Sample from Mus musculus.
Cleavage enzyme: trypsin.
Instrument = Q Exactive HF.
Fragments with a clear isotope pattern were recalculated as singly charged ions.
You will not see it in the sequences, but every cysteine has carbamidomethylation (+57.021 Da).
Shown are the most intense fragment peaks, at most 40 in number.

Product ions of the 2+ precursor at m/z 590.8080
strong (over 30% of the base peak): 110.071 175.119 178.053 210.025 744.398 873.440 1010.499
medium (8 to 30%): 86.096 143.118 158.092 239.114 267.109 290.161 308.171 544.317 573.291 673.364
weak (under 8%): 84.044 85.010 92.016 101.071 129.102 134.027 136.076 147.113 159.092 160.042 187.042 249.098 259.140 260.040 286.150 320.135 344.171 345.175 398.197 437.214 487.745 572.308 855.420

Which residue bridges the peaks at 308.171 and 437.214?
The residue mass of glutamate (E) is 129.043, which matches the gap of 129.043.

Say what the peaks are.
175.119	y1+
544.317	y4+
673.364	y5+
744.398	y6+
873.440	y7+
1010.499	y8+
308.171	b3+
437.214	b4+
158.092	y1-NH3+
286.150	y2-NH3+
290.161	b3-H2O+
143.118	a2+
239.114	int. HE-CO
249.098	int. HE-H2O
267.109	int. HE
84.044	immonium E-H2O
86.096	immonium L/I
101.071	immonium Q
110.071	immonium H

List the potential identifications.
* GLHEAELQQR, probability 0.99

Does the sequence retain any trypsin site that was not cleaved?
Zero missed sites.

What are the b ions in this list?
b3 and b4.

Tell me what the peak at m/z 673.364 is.
It is y5+ at m/z 673.364: the last 5 residues (ELQQR), charge 1+.

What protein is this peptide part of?
Centrosomal protein of 131 kDa (Cep131, Q62036), residues 708 to 717.